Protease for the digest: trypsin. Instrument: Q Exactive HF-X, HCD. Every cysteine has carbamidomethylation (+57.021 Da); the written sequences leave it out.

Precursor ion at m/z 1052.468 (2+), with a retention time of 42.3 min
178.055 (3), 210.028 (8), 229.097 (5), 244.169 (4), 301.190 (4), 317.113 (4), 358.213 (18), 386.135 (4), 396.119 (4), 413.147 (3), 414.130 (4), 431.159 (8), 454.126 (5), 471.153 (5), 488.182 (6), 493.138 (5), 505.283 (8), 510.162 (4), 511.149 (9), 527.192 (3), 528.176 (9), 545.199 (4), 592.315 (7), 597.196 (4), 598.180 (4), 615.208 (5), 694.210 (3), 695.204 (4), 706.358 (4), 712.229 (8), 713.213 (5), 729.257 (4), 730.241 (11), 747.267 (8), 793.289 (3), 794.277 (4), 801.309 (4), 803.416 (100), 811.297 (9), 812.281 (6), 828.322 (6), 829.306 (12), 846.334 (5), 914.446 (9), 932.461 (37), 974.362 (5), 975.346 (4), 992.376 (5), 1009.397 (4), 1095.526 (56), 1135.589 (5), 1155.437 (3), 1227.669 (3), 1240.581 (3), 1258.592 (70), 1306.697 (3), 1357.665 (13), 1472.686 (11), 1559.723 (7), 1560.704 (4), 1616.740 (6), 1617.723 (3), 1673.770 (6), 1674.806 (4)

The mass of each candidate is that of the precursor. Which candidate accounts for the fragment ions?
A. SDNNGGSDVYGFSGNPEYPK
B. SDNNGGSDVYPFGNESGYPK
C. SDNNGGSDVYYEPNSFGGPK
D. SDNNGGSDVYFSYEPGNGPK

C: SDNNGGSDVYYEPNSFGGPK. Compare the matched b and y ions: 15 for A, 15 for B, 22 for C and 16 for D.

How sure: firm
Interpreted peaks:
y2+ 244.169
y3+ 301.190
y4+ 358.213
y5+ 505.283
y6+ 592.315
y7+ 706.358
y8+ 803.416
y9+ 932.461
y10+ 1095.526
y11+ 1258.592
y12+ 1357.665
y13+ 1472.686
y14+ 1559.723
y15+ 1616.740
y16+ 1673.770
b3+ 317.113
b4+ 431.159
b5+ 488.182
b6+ 545.199
b8+ 747.267
b9+ 846.334
b10+ 1009.397
y9-H2O+ 914.446
y11-H2O+ 1240.581
b4-H2O+ 413.147
b4-NH3+ 414.130
b5-NH3+ 471.153
b6-H2O+ 527.192
b6-NH3+ 528.176
b7-NH3+ 615.208
b8-H2O+ 729.257
b8-NH3+ 730.241
b9-H2O+ 828.322
b9-NH3+ 829.306
b10-NH3+ 992.376
b11-NH3+ 1155.437
int(NN) 229.097